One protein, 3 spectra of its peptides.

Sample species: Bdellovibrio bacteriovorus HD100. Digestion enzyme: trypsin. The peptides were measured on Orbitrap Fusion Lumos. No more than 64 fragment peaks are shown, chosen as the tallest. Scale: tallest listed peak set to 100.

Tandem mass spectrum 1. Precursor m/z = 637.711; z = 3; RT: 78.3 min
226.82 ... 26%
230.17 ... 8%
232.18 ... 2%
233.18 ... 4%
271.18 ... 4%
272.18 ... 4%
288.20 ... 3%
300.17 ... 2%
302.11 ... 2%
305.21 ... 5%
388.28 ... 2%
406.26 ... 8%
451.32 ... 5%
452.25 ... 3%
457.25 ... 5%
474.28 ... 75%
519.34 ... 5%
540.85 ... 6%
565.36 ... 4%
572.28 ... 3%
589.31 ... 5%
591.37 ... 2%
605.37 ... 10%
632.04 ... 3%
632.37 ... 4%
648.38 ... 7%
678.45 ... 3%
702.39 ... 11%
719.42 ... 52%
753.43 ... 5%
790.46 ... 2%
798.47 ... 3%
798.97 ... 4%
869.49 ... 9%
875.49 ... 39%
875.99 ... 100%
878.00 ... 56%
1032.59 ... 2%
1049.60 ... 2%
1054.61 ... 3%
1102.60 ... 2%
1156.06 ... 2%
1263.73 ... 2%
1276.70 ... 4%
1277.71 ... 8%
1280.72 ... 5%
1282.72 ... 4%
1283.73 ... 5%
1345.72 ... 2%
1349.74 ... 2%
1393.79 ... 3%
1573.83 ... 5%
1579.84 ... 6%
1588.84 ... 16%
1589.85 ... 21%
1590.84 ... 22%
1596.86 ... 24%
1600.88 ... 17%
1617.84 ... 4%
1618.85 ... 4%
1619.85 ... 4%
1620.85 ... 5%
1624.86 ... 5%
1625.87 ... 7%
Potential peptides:
1. (tmtpro)-TLEK(tmtpro)ELDWIR 99%
Explained peaks: 288.20 y(2) | 474.28 y(3) | 589.31 y(4) | 702.39 y(5) | 1263.73 y(7) | 632.37 y(7)++ | 753.43 y(9)++ | 406.26 b(1) | 519.34 b(2) | 648.38 b(3) | 540.85 b(4)++ | 605.37 b(5)++ | 719.42 b(7)++ | 271.18 y(2)-NH3 | 457.25 y(3)-NH3 | 572.28 y(4)-NH3 | 632.04 precursor-NH3+++ | 790.46 internal K(tmtpro)ELD | 305.21 intact tag

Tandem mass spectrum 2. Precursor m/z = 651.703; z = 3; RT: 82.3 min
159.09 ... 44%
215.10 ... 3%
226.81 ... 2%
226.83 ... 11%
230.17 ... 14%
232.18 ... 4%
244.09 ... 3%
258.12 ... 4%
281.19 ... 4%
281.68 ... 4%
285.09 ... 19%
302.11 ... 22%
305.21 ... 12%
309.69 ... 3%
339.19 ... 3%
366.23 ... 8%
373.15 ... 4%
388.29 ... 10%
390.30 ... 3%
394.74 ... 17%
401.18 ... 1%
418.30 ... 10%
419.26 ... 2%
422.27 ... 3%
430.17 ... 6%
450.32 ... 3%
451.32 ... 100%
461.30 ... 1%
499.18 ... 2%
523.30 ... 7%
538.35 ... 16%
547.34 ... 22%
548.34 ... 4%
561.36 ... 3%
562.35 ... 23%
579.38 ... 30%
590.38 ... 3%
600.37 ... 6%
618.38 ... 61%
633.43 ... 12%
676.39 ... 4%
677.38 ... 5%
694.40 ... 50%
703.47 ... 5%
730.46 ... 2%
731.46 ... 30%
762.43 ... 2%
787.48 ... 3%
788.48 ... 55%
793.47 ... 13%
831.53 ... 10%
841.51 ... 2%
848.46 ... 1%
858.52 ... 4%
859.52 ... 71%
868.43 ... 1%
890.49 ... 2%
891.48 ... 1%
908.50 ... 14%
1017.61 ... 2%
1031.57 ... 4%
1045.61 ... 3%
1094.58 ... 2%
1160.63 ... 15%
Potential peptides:
1. (tmtpro)-LEALGAWDVDQK(tmtpro) 99%
Explained peaks: 451.32 y(1) | 579.38 y(2) | 694.40 y(3) | 793.47 y(4) | 908.50 y(5) | 1094.58 y(6) | 418.30 b(1) | 547.34 b(2) | 618.38 b(3) | 731.46 b(4) | 788.48 b(5) | 859.52 b(6) | 1045.61 b(7) | 1160.63 b(8) | 561.36 y(2)-H2O | 562.35 y(2)-NH3 | 281.68 y(2)-NH3++ | 676.39 y(3)-H2O | 677.38 y(3)-NH3 | 339.19 y(3)-NH3++ | 890.49 y(5)-H2O | 891.48 y(5)-NH3 | 600.37 b(3)-H2O | 841.51 b(6)-H2O | 390.30 a(1) | 590.38 a(3) | 703.47 a(4) | 831.53 a(6) | 1017.61 a(7) | 215.10 internal DV | 244.09 internal DQ | 258.12 internal AW | 302.11 internal WD | 373.15 internal AWD | 401.18 internal WDV | 430.17 internal GAWD | 159.09 imm W | 305.21 intact tag

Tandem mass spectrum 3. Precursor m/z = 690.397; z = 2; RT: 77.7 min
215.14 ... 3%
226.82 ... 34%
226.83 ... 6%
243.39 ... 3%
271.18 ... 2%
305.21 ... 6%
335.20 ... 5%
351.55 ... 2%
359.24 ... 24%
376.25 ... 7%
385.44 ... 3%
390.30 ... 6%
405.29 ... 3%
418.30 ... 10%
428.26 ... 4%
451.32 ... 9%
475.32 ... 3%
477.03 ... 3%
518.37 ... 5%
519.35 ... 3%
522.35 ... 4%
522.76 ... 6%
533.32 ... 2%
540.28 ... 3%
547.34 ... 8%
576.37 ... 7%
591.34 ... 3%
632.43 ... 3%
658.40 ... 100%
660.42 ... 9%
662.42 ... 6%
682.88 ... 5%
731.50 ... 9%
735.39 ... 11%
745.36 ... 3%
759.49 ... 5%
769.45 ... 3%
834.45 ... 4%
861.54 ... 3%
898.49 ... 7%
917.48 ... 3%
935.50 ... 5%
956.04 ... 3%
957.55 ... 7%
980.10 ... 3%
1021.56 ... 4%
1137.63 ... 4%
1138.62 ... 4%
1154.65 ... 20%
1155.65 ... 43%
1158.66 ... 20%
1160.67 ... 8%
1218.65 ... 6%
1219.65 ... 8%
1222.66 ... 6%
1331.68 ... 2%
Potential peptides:
1. (tmtpro)-IEIVM(ox)DALR 98%
Explained peaks: 359.24 y(3) | 418.30 b(1) | 547.34 b(2) | 660.42 b(3) | 759.49 b(4) | 1021.56 b(6) | 271.18 y(2)-NH3 | 769.45 y(7)-CH4SO | 898.49 y(8)-CH4SO | 957.55 b(6)-CH4SO | 390.30 a(1) | 519.35 a(2) | 632.43 a(3) | 731.50 a(4) | 658.40 precursor-CH4SO++ | 305.21 intact tag

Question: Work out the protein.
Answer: Energy-dependent translational throttle protein EttA (ettA, Q6MNC7).

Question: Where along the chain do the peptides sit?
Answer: LEALGAWDVDQK (136-147), IEIVMDALR (148-156), TLEKELDWIR (272-281).

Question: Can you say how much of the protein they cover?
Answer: 31 of 556 residues covered (6%).